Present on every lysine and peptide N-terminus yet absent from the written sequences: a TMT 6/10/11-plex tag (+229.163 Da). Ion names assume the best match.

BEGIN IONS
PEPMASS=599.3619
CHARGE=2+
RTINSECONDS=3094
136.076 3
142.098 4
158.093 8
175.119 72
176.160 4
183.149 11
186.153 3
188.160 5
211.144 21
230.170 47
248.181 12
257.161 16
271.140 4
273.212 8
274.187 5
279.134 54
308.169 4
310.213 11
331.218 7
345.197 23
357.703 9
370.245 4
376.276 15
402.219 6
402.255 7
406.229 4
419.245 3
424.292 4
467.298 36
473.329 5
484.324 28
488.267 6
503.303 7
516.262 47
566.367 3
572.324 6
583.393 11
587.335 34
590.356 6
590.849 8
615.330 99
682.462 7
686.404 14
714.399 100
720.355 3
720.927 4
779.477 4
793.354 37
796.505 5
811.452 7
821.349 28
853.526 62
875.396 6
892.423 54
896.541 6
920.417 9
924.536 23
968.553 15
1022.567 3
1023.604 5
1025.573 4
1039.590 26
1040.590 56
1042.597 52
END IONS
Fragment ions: 175.12 y1 +R, 274.19 y2 +V, 484.32 y4 +PL, 583.39 y5 +V, 682.46 y6 +V, 796.51 y7 +N, 853.53 y8 +G, 345.20 b1 +D, 402.22 b2 +G, 516.26 b3 +N, 615.33 b4 +V, 714.40 b5 +V, 811.45 b6 +P, 924.54 b7 +L, 1023.60 b8 +V, 158.09 y1-17, 257.16 y2-17, 370.25 y3-17, 467.30 y4-17, 566.37 y5-17, 779.48 y7-17, 488.27 a3, 587.34 a4, 686.40 a5, 896.54 a7, 590.36 parent-18^2, 590.85 parent-17^2, 183.15 int(PL-28), 211.14 int(PL), 271.14 int(GNV), 310.21 int(VPL), 230.17 whole tag
Rank 1: DGNVVPLVR
Probability correct: 0.99
Other candidates: none
Formula: C50[13C]4H93N14[15N]O15
Precursor error: +1.0 ppm
Intensity explained: 62%
Backbone bonds with an ion: 8 of 8
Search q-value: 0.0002
Protein match: LD21269p (Dmel\CG7182, Q9VSI1)
Organism: Drosophila melanogaster
Order taken from the database: none

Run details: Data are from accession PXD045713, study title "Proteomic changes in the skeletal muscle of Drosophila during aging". The origin of the sample is Drosophila melanogaster. Experimental condition: run type: fraction series; strain: w1118; material: thorax (skeletal muscle), male; mixed conditions: age 1 week and 8 weeks; fraction: 15. Proteins were subjected to digestion with trypsin. Which instrument and fragmentation? Orbitrap Fusion and HCD.